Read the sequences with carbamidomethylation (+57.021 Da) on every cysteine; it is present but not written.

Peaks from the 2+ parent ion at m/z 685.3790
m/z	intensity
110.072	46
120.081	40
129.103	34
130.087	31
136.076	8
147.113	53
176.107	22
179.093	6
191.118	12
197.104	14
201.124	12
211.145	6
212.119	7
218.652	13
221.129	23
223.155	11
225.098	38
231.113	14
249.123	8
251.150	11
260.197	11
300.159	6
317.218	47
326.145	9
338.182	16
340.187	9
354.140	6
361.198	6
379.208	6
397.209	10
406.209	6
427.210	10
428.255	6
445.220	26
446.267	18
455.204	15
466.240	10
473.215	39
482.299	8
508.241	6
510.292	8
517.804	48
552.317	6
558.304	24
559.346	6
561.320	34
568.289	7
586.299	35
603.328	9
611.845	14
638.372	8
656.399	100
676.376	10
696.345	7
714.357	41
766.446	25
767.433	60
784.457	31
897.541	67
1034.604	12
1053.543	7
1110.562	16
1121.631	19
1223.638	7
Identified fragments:
  147.113 y1
  260.197 y2
  317.218 y3
  559.346 y5
  656.399 y6
  784.457 y7
  897.541 y8
  1034.604 y9
  517.804 y9^2+
  1121.631 y10
  561.320 y10^2+
  611.845 y11^2+
  249.123 b2
  473.215 b4
  586.299 b5
  714.357 b6
  406.209 b7^2+
  1053.543 b9
  1110.562 b10
  1223.638 b11
  129.103 y1-H2O
  130.087 y1-NH3
  428.255 y4-H2O
  766.446 y7-H2O
  767.433 y7-NH3
  552.317 y10-H2O^2+
  231.113 b2-H2O
  455.204 b4-H2O
  568.289 b5-H2O
  696.345 b6-H2O
  221.129 a2
  445.220 a4
  558.304 a5
  676.376 precursor-H2O^2+
  197.104 int(SH-CO)
  211.145 int(PL)
  223.155 int(HI-CO)
  225.098 int(SH)
  251.150 int(HI)
  326.145 int(TSH)
  338.182 int(SHI)
  340.187 int(PLE)
  379.208 int(HIQ)
  397.209 int(PLEG)
  466.240 int(SHIQ)
  510.292 int(PLEGL)
  110.072 H immonium
  120.081 F immonium
Sequences that fit:
- FTSHIQPLEGLK, 99%
Mods: none | Formula: C63H100N16O18 | Calculated monoisotopic mass: 1368.7402 Da | Precursor mass error: +2.4 ppm | Share of listed intensity explained: 88% | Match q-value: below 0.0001 | Protein match: Titin (sls, Q9I7U4) | Protein positions: 3132-3143 | Order not fixed by the main ion series: L8-E9

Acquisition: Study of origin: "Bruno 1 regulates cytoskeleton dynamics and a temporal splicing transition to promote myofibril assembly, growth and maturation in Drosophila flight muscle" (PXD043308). Sample origin: Drosophila melanogaster. The study examines how the CELF family RNA-binding protein Bruno 1 (Bru1) controls myofibril assembly, growth and maturation and a developmental splicing transition in Drosophila indirect flight muscle. Whole-proteome label-free mass spectrometry compared control (w1118) and bru1 mutant (bru1M2) flight muscle at 72 h after puparium formation and in 1-day adults, with 4 biological replicates per genotype, alongside mRNA-Seq. Conditions of this sample: material: flight muscle. enzyme=trypsin. Fragmentation was carried out by HCD, with Q Exactive HF as the instrument.